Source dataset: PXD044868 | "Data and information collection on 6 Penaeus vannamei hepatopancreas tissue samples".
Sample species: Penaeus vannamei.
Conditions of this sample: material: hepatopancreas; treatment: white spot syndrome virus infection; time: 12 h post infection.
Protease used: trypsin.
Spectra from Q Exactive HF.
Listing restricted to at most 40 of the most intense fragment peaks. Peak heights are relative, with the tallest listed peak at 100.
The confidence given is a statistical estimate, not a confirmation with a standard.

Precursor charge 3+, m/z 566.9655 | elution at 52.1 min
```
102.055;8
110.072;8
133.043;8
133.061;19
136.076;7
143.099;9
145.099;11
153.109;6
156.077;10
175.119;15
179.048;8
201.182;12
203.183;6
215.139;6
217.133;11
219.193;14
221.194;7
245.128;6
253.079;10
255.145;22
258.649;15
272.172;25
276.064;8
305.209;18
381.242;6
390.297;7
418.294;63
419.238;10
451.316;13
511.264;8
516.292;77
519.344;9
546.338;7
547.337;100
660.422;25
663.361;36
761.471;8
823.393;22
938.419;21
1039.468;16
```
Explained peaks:
y1: 175.119
y2: 272.172
y3: 419.238
y4: 516.292
y4^2: 258.649
y5: 663.361
y6: 823.393
y7: 938.419
y8: 1039.468
b1: 418.294
b2: 547.337
b3: 660.422
b4: 761.471
y2-NH3: 255.145
a1: 390.297
a2: 519.344
internal IT: 215.139
internal FP-CO: 217.133
internal FP: 245.128
internal N[+0.9840]C[+57.0215]: 276.064
imm E: 102.055
imm C(cam): 133.043
Sequence: [+304.2054]-LEITN[+0.9840]C[+57.0215]FPFPR (0.99)
Modified residues: an iTRAQ 8-plex tag on the N-terminus, deamidation on N5 and carbamidomethylation on C6; Monoisotopic mass: 1697.8754 Da; Bond coverage: 10 of 10; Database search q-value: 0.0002; Organism: Penaeus vannamei; Precursor neutral mass: 1697.875 Da